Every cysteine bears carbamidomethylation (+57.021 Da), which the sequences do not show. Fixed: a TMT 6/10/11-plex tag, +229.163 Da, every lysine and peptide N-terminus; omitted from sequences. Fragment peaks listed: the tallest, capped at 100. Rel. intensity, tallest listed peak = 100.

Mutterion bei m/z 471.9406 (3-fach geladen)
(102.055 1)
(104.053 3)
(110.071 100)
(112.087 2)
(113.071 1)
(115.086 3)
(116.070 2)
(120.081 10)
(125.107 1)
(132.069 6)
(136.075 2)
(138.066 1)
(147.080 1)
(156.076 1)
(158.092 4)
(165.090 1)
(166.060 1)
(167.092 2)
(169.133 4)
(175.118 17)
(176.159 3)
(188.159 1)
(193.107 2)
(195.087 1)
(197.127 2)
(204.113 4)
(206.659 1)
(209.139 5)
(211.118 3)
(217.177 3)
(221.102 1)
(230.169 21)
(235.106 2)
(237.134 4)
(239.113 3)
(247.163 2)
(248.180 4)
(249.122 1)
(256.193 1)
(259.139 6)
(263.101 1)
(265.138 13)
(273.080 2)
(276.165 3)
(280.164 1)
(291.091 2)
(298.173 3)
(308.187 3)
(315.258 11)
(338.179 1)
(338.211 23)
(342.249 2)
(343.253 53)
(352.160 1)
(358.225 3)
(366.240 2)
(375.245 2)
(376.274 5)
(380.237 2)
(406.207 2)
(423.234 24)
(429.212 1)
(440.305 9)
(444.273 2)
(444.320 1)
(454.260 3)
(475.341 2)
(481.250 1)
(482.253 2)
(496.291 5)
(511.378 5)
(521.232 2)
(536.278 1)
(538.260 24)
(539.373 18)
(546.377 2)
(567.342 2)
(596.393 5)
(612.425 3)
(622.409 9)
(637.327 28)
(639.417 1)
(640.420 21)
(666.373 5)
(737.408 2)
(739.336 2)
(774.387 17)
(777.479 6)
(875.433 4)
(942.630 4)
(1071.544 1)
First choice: IPVTHVDFTR (99%)
PTMs: only the fixed ones | Formula: C62[13C]4H105N16[15N]O17 | Theoretical neutral mass: 1412.7979 Da | Matched intensity: 76% | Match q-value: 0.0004 | Protein match: F-box domain-containing protein (NEMVEDRAFT_v1g119019, A7SHY7) | Protein's organism: Nematostella vectensis | Precursor neutral mass: 1412.800 Da
Fragment assignments: 110.07 = immonium H; 343.25 = b1+; 637.33 = y5+; 423.23 = y3+; 538.26 = y4+; 640.42 = b4+; 230.17 = cleaved tag; 539.37 = b3+; 175.12 = y1+; 774.39 = y6+; 315.26 = a1+; 120.08 = immonium F; 622.41 = b4-H2O+; 440.31 = b2+; 777.48 = b5+; 259.14 = y2-NH3+; 209.14 = int. HV-CO; 511.38 = a3+; 496.29 = b7++; 875.43 = y7+; 169.13 = int. PV-CO; 158.09 = y1-NH3+; 237.13 = int. HV; 239.11 = int. TH; 211.12 = int. TH-CO; 612.43 = a4+; 298.17 = int. PVT; 276.17 = y2+; 112.09 = immonium R-NH3; 406.21 = y3-NH3+; 380.24 = b5-H2O++; 521.23 = y4-NH3+; 197.13 = int. PV; 235.11 = int. DF-CO; 429.21 = y7-H2O++; 280.16 = int. PVT-H2O; 536.28 = y9++; 352.16 = int. HVD; 338.18 = int. VTH; 263.10 = int. DF; 221.10 = int. TH-H2O; 1071.54 = y9+; 249.12 = int. FT

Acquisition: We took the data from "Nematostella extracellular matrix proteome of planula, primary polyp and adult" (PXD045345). The sample derives from Nematostella vectensis. Experimental condition: material: decellularized mesoglea (extracellular matrix). Proteolysis: trypsin. The mass spectrometer used for acquisition was Q Exactive.